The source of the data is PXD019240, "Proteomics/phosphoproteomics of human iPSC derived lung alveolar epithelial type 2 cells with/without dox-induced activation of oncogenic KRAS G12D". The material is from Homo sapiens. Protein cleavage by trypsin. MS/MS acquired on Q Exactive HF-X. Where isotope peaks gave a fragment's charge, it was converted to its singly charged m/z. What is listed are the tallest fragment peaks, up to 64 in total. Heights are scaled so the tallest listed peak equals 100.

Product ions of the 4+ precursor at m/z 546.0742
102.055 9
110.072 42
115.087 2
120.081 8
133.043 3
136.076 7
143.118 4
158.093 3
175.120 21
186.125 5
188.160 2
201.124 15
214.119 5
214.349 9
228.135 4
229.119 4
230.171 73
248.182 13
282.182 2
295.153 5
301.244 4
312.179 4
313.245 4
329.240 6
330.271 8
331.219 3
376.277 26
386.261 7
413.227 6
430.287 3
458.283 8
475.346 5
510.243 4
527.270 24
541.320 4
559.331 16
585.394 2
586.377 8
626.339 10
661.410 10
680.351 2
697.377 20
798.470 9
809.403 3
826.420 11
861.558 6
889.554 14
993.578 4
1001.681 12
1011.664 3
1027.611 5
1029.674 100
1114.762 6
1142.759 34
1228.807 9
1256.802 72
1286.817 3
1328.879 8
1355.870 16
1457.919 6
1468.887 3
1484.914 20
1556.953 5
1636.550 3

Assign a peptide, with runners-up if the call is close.
(+229.16)-VETIK(+229.16)LNVEAVNTHR - 99%

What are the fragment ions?
175.120 is y1 +R, 312.179 is y2 +H, 413.227 is y3 +T, 527.270 is y4 +N, 626.339 is y5 +V, 697.377 is y6 +A, 826.420 is y7 +E, 329.240 is b1 +(+229.16)-V, 458.283 is b2 +E, 559.331 is b3 +T, 1029.674 is b5 +IK(+229.16), 1142.759 is b6 +L, 1256.802 is b7 +N, 1355.870 is b8 +V, 1484.914 is b9 +E, 158.093 is y1-NH3, 295.153 is y2-NH3, 510.243 is y4-NH3, 680.351 is y6-NH3, 541.320 is b3-H2O, 1011.664 is b5-H2O, 301.244 is a1, 430.287 is a2, 1001.681 is a5, 1114.762 is a6, 1228.807 is a7, 186.125 is internal NV-CO, 201.124 is internal VE-CO, 214.119 is internal NV, 228.135 is internal LN, 229.119 is internal VE, 585.394 is internal K(+229.16)LN, 102.055 is E immonium, 110.072 is H immonium, 230.171 is whole tag

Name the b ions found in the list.
b1, b2, b3, b5, b6, b7, b8 and b9.

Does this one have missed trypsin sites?
Yes, 1; the enzyme did not cut after K5.

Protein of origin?
6-phosphofructo-2-kinase/fructose-2,6-bisphosphatase 2 (PFKFB2, O60825), residues 432 to 446.